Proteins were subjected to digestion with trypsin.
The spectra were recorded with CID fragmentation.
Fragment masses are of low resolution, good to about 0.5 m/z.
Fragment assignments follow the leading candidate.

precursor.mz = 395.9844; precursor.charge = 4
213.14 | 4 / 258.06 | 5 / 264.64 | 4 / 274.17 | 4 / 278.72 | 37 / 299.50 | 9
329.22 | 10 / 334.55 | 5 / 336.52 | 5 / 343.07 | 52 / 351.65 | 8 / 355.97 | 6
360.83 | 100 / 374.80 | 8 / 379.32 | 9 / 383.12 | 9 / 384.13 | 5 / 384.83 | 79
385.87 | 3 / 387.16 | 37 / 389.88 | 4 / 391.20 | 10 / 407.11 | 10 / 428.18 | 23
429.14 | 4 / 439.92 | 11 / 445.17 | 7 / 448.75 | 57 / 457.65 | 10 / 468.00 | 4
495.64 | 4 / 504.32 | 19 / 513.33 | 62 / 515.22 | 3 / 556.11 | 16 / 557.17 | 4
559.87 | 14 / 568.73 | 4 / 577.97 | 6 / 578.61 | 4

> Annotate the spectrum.
y(5)²⁺ = 384.83; y(6)²⁺ +Q = 448.75; y(6)³⁺ = 299.50; y(7)²⁺ +E = 513.33; b(1) +(tmt)-V = 329.22; b(2) +V = 428.18; b(3) +Q = 556.11; b(5)²⁺ +EQ = 407.11; y(7)-H2O²⁺ = 504.32; b(2) M+1 = 429.14; b(3) M+1 = 557.17

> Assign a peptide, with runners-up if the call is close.
- (tmt)-VVQEQGTHPK(tmt) (confidence 95%)

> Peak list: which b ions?
b1, b2, b3 and b5.

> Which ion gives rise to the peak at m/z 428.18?
The annotation at m/z 428.18 is b(2), which stands for the first 2 residues (VV), charge 1+.

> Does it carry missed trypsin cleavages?
No, none.

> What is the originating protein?
Myosin-9 (Myh9, Q8VDD5), residues 546 to 555.